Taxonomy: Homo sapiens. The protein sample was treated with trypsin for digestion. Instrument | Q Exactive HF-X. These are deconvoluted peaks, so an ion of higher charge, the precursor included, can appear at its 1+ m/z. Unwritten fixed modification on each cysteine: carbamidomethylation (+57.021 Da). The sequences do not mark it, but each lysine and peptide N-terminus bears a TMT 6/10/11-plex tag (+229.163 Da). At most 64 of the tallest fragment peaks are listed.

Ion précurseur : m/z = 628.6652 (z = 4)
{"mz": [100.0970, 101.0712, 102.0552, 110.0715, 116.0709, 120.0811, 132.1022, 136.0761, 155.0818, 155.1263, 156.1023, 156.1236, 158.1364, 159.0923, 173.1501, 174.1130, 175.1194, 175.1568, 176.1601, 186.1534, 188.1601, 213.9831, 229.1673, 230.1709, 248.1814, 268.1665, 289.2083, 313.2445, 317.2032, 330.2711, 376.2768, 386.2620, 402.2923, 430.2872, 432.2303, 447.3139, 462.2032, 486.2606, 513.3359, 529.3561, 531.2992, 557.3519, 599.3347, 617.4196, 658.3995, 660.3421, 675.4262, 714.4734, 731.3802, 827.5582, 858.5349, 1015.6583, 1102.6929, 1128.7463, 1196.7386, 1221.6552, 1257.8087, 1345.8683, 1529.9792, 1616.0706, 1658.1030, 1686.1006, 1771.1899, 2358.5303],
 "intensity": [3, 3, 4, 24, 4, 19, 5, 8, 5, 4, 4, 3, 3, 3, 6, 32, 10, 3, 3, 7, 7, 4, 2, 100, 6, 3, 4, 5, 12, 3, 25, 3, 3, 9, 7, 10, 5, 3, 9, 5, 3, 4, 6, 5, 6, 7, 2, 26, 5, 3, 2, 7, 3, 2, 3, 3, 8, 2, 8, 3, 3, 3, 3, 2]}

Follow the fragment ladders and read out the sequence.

The neutral mass of the precursor (m/z 628.6652, 4+) is 2510.632 Da.

With water plus a proton (19.018) as the starting point, the y ladder from the C-terminus reads:
y1 376.2768: +357.2590 = K(+229.16)
y2 447.3139: +71.0371 = A
y4 617.4196: +170.1057 = a gap that could be A + V, or G + L/I
y5 714.4734: +97.0538 = P
y6 827.5582: +113.0848 = L/I
From the final y ion to the full peptide (MH+): 1684.08 = residues not identified by this step

b series, read from the N-terminus, starting from a proton (1.007):
b1 317.2032: +316.1959 = S with the terminal +229.16
b2 430.2872: +113.0840 = L/I
b3 529.3561: +99.0689 = V
b4 658.3995: +129.0434 = E
b5 1015.6583: +357.2588 = K(+229.16)
b6 1128.7463: +113.0880 = L/I

Given the precursor mass, the b ion at 1128.7463 and the y ion at 827.5582 break bonds that are 556.34 apart: residues not identified by this step

Partial sequence: SLVEKL[556.34 Da]LP[170.1057 Da]AK. Any L could be I.

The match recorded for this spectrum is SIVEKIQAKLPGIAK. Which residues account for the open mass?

QAK(+229.16) accounts for the 556.34 gap (calc. 556.354).
GI accounts for the 170.1057 gap (calc. 170.106).
Whole peptide: calculated 2510.634 Da, measured 2510.632.

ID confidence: 99%
Peaks accounted for: 376.28 (y1) | 447.31 (y2) | 617.42 (y4) | 714.47 (y5) | 827.56 (y6) | 317.20 (b1) | 430.29 (b2) | 529.36 (b3) | 658.40 (b4) | 1015.66 (b5) | 1128.75 (b6) | 289.21 (a1) | 402.29 (a2) | 268.17 (int. LPG) | 101.07 (imm Q) | 102.06 (imm E) | 230.17 (whole tag)